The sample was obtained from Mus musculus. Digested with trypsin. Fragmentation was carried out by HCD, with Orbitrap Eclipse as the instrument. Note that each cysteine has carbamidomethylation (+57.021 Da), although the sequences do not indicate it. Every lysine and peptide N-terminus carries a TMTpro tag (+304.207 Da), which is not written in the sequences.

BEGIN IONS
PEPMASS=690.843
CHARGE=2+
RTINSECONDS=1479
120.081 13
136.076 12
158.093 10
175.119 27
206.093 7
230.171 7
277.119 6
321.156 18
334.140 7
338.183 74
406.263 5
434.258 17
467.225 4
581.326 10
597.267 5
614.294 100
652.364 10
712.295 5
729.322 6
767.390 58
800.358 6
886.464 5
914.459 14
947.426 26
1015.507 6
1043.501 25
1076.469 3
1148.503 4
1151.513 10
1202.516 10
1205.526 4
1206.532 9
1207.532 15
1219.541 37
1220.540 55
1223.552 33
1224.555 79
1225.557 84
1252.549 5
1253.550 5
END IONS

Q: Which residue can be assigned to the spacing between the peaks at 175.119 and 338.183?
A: Taking the difference yields 163.064, in agreement with tyrosine (Y), residue mass 163.063.

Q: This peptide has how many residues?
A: Number of residues: 8.

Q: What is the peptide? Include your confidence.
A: EFADFEYR, 99%

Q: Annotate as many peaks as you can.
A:
175.119 → y1
338.183 → y2
467.225 → y3
614.294 → y4
729.322 → y5
800.358 → y6
947.426 → y7
434.258 → b1
581.326 → b2
652.364 → b3
767.390 → b4
914.459 → b5
1043.501 → b6
158.093 → y1-17
321.156 → y2-17
597.267 → y4-17
712.295 → y5-17
406.263 → a1
886.464 → a5
1015.507 → a6
277.119 → int. FE
334.140 → int. FAD
120.081 → F immonium
136.076 → Y immonium